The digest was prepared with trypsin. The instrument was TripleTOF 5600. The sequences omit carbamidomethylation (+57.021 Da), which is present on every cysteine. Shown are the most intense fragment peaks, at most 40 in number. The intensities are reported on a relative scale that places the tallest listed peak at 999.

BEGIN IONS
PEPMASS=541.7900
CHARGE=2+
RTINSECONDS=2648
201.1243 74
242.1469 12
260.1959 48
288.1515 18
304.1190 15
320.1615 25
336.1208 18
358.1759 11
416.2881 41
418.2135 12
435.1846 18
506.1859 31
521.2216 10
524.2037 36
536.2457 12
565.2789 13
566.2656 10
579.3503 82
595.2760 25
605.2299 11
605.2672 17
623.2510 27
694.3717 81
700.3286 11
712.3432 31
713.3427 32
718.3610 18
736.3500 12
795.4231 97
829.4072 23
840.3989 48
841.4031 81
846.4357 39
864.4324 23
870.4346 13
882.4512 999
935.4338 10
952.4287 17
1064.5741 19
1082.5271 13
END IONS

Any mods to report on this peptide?
Nope.

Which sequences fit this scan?
SISTDYGVLK (99%)

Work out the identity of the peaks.
y8 at 882.4512, y7 at 795.4231, y5 at 579.3503, y6 at 694.3717, b2 at 201.1243, y2 at 260.1959, y4 at 416.2881, int(YGV) at 320.1615, y8-H2O at 864.4324, int(DYG) at 336.1208, int(DYGV) at 435.1846, b3 at 288.1515

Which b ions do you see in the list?
b2 and b3.

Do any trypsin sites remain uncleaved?
None.